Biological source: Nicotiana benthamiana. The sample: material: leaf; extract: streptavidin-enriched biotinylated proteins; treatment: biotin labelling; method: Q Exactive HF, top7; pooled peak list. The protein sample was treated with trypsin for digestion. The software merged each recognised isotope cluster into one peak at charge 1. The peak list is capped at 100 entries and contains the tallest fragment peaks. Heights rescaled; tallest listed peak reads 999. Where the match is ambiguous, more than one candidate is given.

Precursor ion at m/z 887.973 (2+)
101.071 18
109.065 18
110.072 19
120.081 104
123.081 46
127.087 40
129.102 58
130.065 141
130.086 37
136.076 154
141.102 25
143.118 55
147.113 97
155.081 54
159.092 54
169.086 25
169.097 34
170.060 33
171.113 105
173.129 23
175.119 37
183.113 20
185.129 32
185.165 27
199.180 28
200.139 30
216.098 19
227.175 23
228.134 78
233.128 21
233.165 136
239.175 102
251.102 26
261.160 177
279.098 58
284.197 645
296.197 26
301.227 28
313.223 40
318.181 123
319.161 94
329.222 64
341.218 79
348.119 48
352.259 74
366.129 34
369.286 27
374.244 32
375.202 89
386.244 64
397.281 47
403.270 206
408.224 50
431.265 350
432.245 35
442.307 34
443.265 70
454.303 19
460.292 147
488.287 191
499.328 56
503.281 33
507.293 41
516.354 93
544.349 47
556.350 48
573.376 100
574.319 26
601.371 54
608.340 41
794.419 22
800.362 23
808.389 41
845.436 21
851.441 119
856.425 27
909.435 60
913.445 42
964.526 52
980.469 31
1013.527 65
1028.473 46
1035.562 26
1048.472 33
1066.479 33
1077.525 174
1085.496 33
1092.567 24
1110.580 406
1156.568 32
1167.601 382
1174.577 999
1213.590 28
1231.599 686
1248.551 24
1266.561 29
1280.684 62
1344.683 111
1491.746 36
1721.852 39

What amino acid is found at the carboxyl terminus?
Residue: lysine (K).

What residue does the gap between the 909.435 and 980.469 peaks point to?
The separation is 71.034, consistent with alanine (A) at residue mass 71.037.

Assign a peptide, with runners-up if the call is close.
- GIIFLGPPATSM[+15.9949]AALGDK 99%

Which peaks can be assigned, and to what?
mz,ion
1174.577,y(12)
1231.599,y(13)
284.197,b(3)
1110.580,y(12)-CH4SO
1167.601,y(13)-CH4SO
431.265,b(4)
403.270,a(4)
261.160,int(IF)
1077.525,y(11)
233.165,int(IF-CO)
318.181,int(FLG)
1344.683,y(14)
171.113,b(2)
120.081,imm. F
573.376,a(6)
147.113,y(1)
319.161,y(3)
516.354,a(5)
1013.527,y(11)-CH4SO
1280.684,y(14)-CH4SO
909.435,y(9)
129.102,y(1)-H2O
143.118,a(2)
155.081,int(GP)
601.371,b(6)
544.349,b(5)
808.389,y(8)
127.087,int(GP-CO)
130.086,y(1)-NH3
1491.746,y(15)
432.245,y(4)
169.097,int(PA)
503.281,y(5)
185.129,int(AL)
1156.568,y(12)-H2O
374.244,int(IIF)
980.469,y(10)
1213.590,y(13)-H2O
199.180,int(II-CO)
574.319,y(6)
141.102,int(PA-CO)
227.175,int(II)
845.436,y(9)-CH4SO

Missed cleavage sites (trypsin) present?
The peptide contains none.